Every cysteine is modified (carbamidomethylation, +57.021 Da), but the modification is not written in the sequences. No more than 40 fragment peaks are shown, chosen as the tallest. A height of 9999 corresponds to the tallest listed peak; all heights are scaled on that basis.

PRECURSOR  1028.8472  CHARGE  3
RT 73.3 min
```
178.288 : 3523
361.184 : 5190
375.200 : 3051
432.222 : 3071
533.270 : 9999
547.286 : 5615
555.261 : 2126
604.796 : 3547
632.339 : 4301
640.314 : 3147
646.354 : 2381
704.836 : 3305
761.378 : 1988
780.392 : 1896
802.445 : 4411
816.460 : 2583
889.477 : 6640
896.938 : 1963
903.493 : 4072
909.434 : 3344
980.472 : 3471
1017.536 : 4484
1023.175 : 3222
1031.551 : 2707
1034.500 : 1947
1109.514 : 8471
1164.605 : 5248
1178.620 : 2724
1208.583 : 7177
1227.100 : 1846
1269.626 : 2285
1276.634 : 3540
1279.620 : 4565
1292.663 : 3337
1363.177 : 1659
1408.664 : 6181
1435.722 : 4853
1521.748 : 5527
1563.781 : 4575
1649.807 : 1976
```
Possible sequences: {"HEIISEAEAEVAEIQE(me)QFQSGLVTAGER": 0.90}
Theoretical neutral mass: 3083.5047 Da; Error: +4.9 ppm; Bond coverage: 18 of 27; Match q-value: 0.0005; Protein's organism: Escherichia coli; Neutral mass: 3083.520 Da
Ions assigned:
533.270  y_5
1109.514  b_10
1208.583  b_11
889.477  y_9
1408.664  b_13
1521.748  b_14
1164.605  y_11
361.184  y_3
1435.722  y_13
1563.781  y_14
1279.620  b_12
1017.536  y_10
802.445  y_8
632.339  y_6
604.796  b_11 2+
1276.634  b_23 2+
980.472  b_9
909.434  b_8
1292.663  y_12
704.836  b_13 2+
1023.175  prec-NH3 3+
640.314  b_12 2+
432.222  y_4
555.261  b_10 2+
761.378  b_14 2+
1649.807  b_15
896.938  b_16 2+
1034.500  b_18 2+
780.392  b_7
1227.100  b_22 2+

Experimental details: Sample from Escherichia coli. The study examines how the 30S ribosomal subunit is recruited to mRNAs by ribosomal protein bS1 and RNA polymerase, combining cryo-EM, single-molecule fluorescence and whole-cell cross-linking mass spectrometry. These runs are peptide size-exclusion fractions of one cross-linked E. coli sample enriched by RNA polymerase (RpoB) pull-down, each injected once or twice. The sample: fraction: peptide SEC fraction 5. Digestion protease: trypsin. These are HCD spectra acquired on Orbitrap Fusion Lumos.